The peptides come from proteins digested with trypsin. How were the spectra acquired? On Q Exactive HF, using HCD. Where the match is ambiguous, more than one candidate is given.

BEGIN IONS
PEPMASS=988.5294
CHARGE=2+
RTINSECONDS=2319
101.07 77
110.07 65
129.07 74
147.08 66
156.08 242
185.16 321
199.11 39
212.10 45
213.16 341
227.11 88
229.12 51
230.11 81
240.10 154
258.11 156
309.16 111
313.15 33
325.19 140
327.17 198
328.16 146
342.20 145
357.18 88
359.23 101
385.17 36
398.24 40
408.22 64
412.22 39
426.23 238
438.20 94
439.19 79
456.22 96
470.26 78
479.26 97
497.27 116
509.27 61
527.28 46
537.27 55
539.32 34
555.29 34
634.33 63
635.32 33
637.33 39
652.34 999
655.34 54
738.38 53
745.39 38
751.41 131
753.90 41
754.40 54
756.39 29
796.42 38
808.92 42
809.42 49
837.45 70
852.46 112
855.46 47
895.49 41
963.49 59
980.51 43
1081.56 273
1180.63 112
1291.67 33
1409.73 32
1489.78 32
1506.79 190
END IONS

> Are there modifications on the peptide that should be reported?
The answer is no.

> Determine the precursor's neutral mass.
From (m/z − 1.00728) × 2 we get 1975.044 Da.

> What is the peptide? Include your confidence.
IVEQPTQVTQTVPVQTAH
Conf.: 99%

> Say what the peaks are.
101.07: imm. Q
110.07: imm. H
156.08: y1
185.16: a2
199.11: int PT
212.10: int TQ-H2O
213.16: b2
227.11: y2
229.12: int VE
230.11: int TQ
240.10: int EQ-H2O
258.11: int EQ
309.16: int QPT-H2O
325.19: int PVQ
327.17: int QPT
328.16: y3
342.20: b3
357.18: int VEQ
426.23: int PTQV
439.19: y4-NH3
456.22: y4
470.26: b4
497.27: int PVQTA
527.28: int PTQVT
555.29: y5
634.33: y6-H2O
652.34: y6
655.34: int PTQVTQ
745.39: y14-NH3^2
751.41: y7
753.90: y14^2
754.40: y14^2 M+1
796.42: b7
808.92: y15-H2O^2
809.42: y15-H2O^2 M+1
852.46: y8
895.49: b8
963.49: y9-NH3
980.51: y9
1081.56: y10
1180.63: y11
1291.67: y12-NH3
1409.73: y13
1489.78: y14-NH3
1506.79: y14

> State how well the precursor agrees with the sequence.
Referenced to the computed m/z of 988.5260, the error is +3.4 ppm.

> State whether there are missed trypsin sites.
No missed cleavages.

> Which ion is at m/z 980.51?
m/z 980.51: y9, the last 9 residues (QTVPVQTAH), charge 1+.